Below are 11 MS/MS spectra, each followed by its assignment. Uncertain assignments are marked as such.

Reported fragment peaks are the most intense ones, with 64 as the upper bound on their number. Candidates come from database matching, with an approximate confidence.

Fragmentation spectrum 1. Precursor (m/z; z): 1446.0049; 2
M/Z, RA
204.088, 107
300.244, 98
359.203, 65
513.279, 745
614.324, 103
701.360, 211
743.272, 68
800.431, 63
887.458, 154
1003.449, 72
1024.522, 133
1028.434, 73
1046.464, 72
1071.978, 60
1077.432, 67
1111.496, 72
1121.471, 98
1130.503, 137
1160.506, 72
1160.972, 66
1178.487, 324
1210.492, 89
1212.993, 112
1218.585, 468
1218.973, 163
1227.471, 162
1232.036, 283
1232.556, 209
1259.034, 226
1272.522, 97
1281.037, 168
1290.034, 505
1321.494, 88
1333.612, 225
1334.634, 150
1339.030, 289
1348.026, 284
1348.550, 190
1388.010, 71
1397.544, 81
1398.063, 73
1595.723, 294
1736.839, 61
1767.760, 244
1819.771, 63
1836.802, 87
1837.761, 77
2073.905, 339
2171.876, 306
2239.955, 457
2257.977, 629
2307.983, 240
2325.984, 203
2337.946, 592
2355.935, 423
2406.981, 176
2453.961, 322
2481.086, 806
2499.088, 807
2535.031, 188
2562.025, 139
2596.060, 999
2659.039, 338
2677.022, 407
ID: ATS[Phospho]PS[Phospho]S[Phospho]SVS[Phospho]GDFDDGHHSVSTPGPSR 40%; or ATS[Phospho]PS[Phospho]S[Phospho]S[Phospho]VSGDFDDGHHSVSTPGPSR 30%; or AT[Phospho]SPS[Phospho]S[Phospho]SVS[Phospho]GDFDDGHHSVSTPGPSR 10%; or AT[Phospho]SPS[Phospho]S[Phospho]S[Phospho]VSGDFDDGHHSVSTPGPSR 5%
Fragment assignments for the leading candidate: 359.203 = y3 +PSR, 513.279 = y5 +PG, 614.324 = y6 +T, 701.360 = y7 +S, 800.431 = y8 +V, 887.458 = y9 +S, 1024.522 = y10 +H, 1218.585 = y12 +GH, 1333.612 = y13 +D, 1595.723 = y15 +FD, 1767.760 = y17 +GD, 1836.802 = y18-H3PO4, 2453.961 = y23-H3PO4, 1227.471 = y23-H3PO4(2+)

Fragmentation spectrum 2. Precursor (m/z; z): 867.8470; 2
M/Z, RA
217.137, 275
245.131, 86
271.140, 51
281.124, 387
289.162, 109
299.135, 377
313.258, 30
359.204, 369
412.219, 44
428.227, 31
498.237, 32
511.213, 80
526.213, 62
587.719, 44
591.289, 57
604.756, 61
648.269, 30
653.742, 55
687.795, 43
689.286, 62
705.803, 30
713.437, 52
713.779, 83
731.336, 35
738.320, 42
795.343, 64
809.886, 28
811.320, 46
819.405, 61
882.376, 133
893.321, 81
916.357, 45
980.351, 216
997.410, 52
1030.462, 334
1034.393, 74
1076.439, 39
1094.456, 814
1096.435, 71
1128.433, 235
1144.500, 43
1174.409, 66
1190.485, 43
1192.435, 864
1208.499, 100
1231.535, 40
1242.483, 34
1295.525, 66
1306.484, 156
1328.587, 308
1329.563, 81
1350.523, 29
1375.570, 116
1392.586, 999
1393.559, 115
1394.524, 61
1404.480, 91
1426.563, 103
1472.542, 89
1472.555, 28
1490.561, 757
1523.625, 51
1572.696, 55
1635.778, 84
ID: LMPSNPDSGM[Oxidation]YS[Phospho]PSR 99%
Fragment assignments: 359.204 = y3 +PSR, 893.321 = y7, 980.351 = y8 +S, 1192.435 = y10 +PD, 1306.484 = y11 +N, 653.742 = y11(2+), 1490.561 = y13 +PS, 245.131 = b2 +LM, 428.227 = y4-H3PO4, 591.289 = y5-H3PO4, 795.343 = y7-H3PO4, 916.357 = y8-CH4SO, 997.410 = y9-H3PO4, 1094.456 = y10-H3PO4, 1128.433 = y10-CH4SO, 587.719 = y10-H2O(2+), 1208.499 = y11-H3PO4, 1242.483 = y11-CH4SO, 604.756 = y11-H3PO4(2+), 1295.525 = y12-H3PO4, 648.269 = y12-H3PO4(2+), 1392.586 = y13-H3PO4, 1426.563 = y13-CH4SO, 1472.555 = y13-H2O, 1523.625 = y14-H3PO4, 1375.570 = b13-H3PO4, 217.137 = a2, 281.124 = int(PSN-H2O), 299.135 = int(PSN), 511.213 = int(PSNPD)

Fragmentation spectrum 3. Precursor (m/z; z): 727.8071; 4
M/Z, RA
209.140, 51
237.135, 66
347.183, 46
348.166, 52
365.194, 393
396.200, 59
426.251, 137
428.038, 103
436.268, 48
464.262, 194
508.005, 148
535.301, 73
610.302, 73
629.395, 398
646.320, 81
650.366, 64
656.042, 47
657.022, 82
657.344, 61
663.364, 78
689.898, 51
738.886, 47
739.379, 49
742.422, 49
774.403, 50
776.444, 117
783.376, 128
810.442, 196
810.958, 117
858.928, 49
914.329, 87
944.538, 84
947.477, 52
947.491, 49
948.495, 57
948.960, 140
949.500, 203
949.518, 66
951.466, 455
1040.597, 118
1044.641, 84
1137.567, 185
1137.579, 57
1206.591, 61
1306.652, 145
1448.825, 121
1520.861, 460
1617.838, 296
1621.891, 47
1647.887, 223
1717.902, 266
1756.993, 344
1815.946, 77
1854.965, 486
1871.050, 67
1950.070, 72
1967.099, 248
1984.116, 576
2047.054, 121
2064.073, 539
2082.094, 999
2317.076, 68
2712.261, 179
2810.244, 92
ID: RTS[Phospho]S[Phospho]PRS[Phospho]PPSSSEIFTPAHEENVR 15%; or RT[Phospho]SS[Phospho]PRS[Phospho]PPSSSEIFTPAHEENVR 10%; or something else 75%
Fragment assignments for the leading candidate: 646.320 = y5, 783.376 = y6 +H, 951.466 = y8 +PA, 948.960 = y17(2+), 2317.076 = y20 +PRS[Phospho], 914.329 = b7-H3PO4

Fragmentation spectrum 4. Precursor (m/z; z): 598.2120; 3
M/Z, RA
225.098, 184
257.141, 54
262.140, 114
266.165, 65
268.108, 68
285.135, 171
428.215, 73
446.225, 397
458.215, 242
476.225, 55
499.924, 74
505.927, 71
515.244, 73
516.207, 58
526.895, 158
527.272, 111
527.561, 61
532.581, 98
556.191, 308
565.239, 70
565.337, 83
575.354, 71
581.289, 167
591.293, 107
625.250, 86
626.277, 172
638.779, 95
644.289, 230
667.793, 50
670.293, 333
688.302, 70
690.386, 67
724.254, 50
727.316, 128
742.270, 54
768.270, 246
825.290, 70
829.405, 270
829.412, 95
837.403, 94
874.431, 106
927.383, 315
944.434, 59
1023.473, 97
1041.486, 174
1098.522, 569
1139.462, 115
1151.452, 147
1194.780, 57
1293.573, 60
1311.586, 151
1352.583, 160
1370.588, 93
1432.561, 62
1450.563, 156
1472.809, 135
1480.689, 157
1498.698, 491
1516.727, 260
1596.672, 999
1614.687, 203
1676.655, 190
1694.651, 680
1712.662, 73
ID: RSY[Phospho]S[Phospho]PDGKES[Phospho]PSDK 55%; or RS[Phospho]YS[Phospho]PDGKES[Phospho]PSDK 30%; or RS[Phospho]Y[Phospho]SPDGKES[Phospho]PSDK 10%
Fragment assignments for the leading candidate: 262.140 = y2 +DK, 446.225 = y4 +PS, 742.270 = y6 +ES[Phospho], 927.383 = y8 +GK, 1139.462 = y10 +PD, 428.215 = y4-H2O, 515.244 = y5-H3PO4, 644.289 = y6-H3PO4, 724.254 = y6-H2O, 829.405 = y8-H3PO4, 944.434 = y9-H3PO4, 1041.486 = y10-H3PO4, 556.191 = b4-H3PO4, 768.270 = b6-H3PO4, 825.290 = b7-H3PO4

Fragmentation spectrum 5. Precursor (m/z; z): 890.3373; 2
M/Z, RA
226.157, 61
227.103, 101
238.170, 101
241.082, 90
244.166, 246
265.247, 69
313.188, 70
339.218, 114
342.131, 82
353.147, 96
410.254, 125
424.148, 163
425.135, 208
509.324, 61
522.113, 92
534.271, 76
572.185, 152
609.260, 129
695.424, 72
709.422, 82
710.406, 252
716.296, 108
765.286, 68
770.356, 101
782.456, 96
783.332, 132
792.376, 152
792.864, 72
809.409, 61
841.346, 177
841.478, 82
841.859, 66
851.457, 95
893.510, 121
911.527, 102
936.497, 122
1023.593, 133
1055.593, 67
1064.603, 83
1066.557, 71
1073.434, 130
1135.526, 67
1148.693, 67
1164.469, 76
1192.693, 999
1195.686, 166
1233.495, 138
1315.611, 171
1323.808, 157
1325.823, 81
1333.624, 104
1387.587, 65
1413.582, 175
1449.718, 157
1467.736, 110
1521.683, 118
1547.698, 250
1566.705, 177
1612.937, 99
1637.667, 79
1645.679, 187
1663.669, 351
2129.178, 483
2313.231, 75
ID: YSPTS[Phospho]PKYS[Phospho]PTS[Phospho]PK 65%; or YSPTS[Phospho]PKY[Phospho]SPTS[Phospho]PK 5%; or something else 30%
Fragment assignments for the leading candidate: 244.166 = y2 +PK, 609.260 = y5 +PTS[Phospho], 1164.469 = y9, 765.286 = y12(2+) +PTS[Phospho], 841.346 = b7, 313.188 = y3-H3PO4, 1233.495 = y10-H3PO4, 716.296 = y12-H3PO4(2+), 1073.434 = b9-H3PO4

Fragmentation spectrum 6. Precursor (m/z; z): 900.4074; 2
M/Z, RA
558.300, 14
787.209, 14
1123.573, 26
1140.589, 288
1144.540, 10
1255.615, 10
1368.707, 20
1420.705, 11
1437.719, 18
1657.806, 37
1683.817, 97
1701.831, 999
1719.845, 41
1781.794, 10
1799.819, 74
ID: TYS[Phospho]IDGPNASRPQSAR 65%; or T[Phospho]YSIDGPNASRPQSAR 25%
Fragment assignments for the leading candidate: 558.300 = y5, 1140.589 = y11, 1255.615 = y12 +D, 1368.707 = y13 +I, 1123.573 = y11-NH3, 1437.719 = y14-H3PO4, 1144.540 = b11-H3PO4

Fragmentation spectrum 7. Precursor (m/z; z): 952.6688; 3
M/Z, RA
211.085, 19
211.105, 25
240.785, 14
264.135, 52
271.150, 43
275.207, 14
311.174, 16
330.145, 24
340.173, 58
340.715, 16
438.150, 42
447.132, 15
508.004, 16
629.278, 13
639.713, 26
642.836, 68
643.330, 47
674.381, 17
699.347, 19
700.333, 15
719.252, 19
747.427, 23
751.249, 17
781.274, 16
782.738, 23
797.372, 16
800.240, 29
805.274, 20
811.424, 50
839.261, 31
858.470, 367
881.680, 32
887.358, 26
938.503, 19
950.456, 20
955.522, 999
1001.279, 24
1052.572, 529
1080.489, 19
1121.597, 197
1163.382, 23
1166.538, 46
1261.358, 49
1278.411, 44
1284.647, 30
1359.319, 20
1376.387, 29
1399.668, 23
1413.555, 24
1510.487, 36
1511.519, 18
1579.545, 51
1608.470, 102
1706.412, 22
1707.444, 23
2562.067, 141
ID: NRS[Phospho]PS[Phospho]DS[Phospho]DMEDYS[Phospho]PPPSLSEVAR 99%
Fragment assignments: 674.381 = y6, 858.470 = y8 +PS, 955.522 = y9 +P, 1052.572 = y10 +P, 271.150 = b2 +NR, 438.150 = b3 +S[Phospho], 1359.319 = b10, 938.503 = y9-NH3, 1121.597 = y11-H3PO4, 1284.647 = y12-H3PO4, 642.836 = y12-H3PO4(2+), 1399.668 = y13-H3PO4, 340.173 = b3-H3PO4, 719.252 = b6-H3PO4, 1001.279 = b8-H3PO4, 1261.358 = b10-H3PO4, 1376.387 = b11-H3PO4

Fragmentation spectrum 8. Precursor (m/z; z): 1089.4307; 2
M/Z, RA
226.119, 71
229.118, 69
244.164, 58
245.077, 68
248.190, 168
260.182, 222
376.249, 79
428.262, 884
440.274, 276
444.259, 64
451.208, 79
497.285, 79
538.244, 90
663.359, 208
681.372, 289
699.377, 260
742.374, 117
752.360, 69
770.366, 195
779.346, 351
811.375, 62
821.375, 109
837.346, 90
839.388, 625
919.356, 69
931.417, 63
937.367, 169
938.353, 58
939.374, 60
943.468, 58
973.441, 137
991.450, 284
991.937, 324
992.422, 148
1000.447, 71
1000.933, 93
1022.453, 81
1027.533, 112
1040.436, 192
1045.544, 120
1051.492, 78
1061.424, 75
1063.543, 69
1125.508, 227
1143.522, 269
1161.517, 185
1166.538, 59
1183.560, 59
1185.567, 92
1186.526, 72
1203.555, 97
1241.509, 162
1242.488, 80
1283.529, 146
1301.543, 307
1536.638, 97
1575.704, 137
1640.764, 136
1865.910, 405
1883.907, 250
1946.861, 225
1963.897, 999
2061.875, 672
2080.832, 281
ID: AMVSPFHS[Phospho]PPST[Phospho]PSS[Phospho]PGVR 75%; or AMVSPFHS[Phospho]PPS[Phospho]TPSS[Phospho]PGVR 10%; or something else 15%
Fragment assignments for the leading candidate: 428.262 = y4, 779.346 = y7 +PSS[Phospho], 1241.509 = y11, 770.366 = b7, 937.367 = b8 +S[Phospho], 497.285 = y5-H3PO4, 681.372 = y7-H3PO4, 1143.522 = y11-H3PO4, 752.360 = b7-H2O, 839.388 = b8-H3PO4, 919.356 = b8-H2O, 1301.543 = b12-H3PO4, 742.374 = a7, 1040.436 = parent-H3PO4(2+)

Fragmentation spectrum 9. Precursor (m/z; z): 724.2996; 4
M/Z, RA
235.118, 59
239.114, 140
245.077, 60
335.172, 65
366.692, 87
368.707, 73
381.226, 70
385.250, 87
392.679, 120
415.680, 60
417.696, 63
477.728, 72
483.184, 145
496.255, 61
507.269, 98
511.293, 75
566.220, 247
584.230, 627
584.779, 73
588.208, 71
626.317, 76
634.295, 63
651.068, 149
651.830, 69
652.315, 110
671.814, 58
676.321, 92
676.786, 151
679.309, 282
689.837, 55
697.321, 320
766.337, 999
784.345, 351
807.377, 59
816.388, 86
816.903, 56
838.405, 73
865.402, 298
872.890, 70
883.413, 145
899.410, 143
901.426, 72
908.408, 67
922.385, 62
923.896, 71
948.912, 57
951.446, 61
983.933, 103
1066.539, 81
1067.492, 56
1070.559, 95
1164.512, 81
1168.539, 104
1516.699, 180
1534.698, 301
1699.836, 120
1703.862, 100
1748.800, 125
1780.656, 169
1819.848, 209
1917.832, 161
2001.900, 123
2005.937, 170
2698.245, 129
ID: HTEDTISVASSLHSS[Phospho]PPAS[Phospho]PQGS[Phospho]PHK 60%; or HTEDTISVASSLHS[Phospho]SPPAS[Phospho]PQGS[Phospho]PHK 20%; or HTEDTISVASS[Phospho]LHSSPPAS[Phospho]PQGS[Phospho]PHK 5%; or HTEDTISVAS[Phospho]SLHSSPPAS[Phospho]PQGS[Phospho]PHK 5%
Fragment assignments for the leading candidate: 381.226 = y3 +PHK, 415.680 = y7(2+), 239.114 = b2 +HT, 483.184 = b4 +ED, 584.230 = b5 +T, 697.321 = b6 +I, 784.345 = b7 +S, 392.679 = b7(2+), 883.413 = b8 +V, 477.728 = b9(2+) +A, 689.837 = b13(2+), 507.269 = y5-H3PO4, 366.692 = y7-H3PO4(2+), 1164.512 = y11-H3PO4, 566.220 = b5-H2O, 679.309 = b6-H2O, 766.337 = b7-H2O, 865.402 = b8-H2O, 1534.698 = b15-H3PO4, 816.388 = b16-H3PO4(2+), 983.933 = b19-H3PO4(2+), 235.118 = int(PH), 245.077 = int(ED)

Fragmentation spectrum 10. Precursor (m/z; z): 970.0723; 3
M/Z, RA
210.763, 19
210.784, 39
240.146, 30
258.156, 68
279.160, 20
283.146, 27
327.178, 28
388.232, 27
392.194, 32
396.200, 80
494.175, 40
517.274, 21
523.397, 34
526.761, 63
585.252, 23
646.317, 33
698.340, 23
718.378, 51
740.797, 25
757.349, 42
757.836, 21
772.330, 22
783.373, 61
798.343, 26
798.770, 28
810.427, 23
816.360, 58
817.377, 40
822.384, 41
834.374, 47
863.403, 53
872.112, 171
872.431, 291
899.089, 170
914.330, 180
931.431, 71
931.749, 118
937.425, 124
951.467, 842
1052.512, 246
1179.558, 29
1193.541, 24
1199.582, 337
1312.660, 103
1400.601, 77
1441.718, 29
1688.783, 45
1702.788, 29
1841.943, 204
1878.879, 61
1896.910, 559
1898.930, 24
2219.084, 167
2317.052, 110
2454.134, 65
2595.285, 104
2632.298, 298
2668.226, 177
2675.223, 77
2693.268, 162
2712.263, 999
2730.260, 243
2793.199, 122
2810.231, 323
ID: RTS[Phospho]S[Phospho]PRS[Phospho]PPSSSEIFTPAHEENVR 40%; or RTS[Phospho]S[Phospho]PRSPPS[Phospho]SSEIFTPAHEENVR 10%; or RTS[Phospho]S[Phospho]PRSPPSSS[Phospho]EIFTPAHEENVR 10%; or RTS[Phospho]S[Phospho]PRSPPSS[Phospho]SEIFTPAHEENVR 10%; or something else 30%
Fragment assignments for the leading candidate: 388.232 = y3 +NVR, 517.274 = y4 +E, 646.317 = y5 +E, 783.373 = y6 +H, 392.194 = y6(2+), 951.467 = y8 +PA, 1052.512 = y9 +T, 526.761 = y9(2+), 1199.582 = y10 +F, 1312.660 = y11 +I, 1441.718 = y12 +E, 1702.788 = y15 +SSS, 1896.910 = y17 +PP, 2317.052 = y20 +PRS[Phospho], 258.156 = b2 +RT, 798.770 = b13(2+), 1878.879 = y17-H2O, 2219.084 = y20-H3PO4, 1193.541 = y21-H3PO4(2+), 240.146 = b2-H2O, 327.178 = b3-H3PO4, 494.175 = b4-H3PO4, 914.330 = b7-H3PO4, 937.425 = parent-H3PO4(3+), 585.252 = int(PPSSSE)

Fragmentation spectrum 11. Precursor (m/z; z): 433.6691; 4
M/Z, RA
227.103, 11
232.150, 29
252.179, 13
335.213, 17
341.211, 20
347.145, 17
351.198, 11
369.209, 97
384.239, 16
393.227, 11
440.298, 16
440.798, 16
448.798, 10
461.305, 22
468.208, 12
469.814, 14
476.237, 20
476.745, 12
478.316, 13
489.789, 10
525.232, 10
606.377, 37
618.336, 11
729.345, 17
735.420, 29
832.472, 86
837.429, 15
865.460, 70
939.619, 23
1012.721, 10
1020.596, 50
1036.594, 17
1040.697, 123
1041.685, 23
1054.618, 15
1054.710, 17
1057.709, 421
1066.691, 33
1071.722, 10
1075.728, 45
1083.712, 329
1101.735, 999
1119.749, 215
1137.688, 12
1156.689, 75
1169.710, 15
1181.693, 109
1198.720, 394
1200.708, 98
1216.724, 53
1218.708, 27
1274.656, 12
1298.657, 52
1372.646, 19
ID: no confident match

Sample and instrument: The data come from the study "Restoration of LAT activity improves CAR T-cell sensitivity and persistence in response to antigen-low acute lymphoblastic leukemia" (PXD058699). The sample under study is from Homo sapiens. Digested with trypsin. Instrument = Q Exactive HF-X. Where isotope peaks gave a fragment's charge, it was converted to its singly charged m/z.